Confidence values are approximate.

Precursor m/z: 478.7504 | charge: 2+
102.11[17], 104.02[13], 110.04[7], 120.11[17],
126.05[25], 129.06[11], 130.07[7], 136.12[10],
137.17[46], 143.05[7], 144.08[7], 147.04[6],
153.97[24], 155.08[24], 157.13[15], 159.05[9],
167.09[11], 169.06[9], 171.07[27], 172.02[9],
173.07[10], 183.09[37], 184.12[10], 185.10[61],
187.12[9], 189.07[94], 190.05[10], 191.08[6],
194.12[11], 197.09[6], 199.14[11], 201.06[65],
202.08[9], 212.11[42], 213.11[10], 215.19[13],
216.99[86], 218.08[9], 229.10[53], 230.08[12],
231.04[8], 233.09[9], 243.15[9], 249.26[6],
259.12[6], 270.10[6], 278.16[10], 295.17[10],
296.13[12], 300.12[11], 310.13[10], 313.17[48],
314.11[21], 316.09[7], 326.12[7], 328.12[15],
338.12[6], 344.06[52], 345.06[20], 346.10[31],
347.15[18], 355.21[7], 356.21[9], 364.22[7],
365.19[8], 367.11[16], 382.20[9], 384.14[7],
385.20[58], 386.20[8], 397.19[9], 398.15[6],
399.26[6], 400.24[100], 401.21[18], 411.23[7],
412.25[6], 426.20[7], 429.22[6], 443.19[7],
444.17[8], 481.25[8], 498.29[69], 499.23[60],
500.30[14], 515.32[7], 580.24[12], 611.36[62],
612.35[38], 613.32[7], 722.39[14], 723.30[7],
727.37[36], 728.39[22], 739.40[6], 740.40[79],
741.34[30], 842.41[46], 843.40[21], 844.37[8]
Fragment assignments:
  185.10 y1 +R[+10.0083]
  314.11 y2 +E
  385.20 y3 +A
  498.29 y4 +L
  611.36 y5 +L
  740.40 y6 +E
  216.99 b2 +SE
  346.10 b3 +E
  167.09 y1-H2O
  296.13 y2-H2O
  481.25 y4-NH3
  722.39 y6-H2O
  199.14 b2-H2O
  328.12 b3-H2O
  189.07 a2
  386.20 y3 iso1
  741.34 y6 iso1
Sequences that fit:
1) SEELLAER[+10.0083]: 99%
PTMs: a heavy SILAC label on R8
Elemental formula: C33[13C]6H67N7[15N]4O16
Calculated mass: 955.4850 Da
Order not fixed by the main ion series: S1-E2

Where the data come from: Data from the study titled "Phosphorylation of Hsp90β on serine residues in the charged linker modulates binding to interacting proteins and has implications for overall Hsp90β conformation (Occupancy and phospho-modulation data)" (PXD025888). Species: Homo sapiens. The instrument was Orbitrap Fusion. Fragment masses are of low resolution, good to about 0.5 m/z.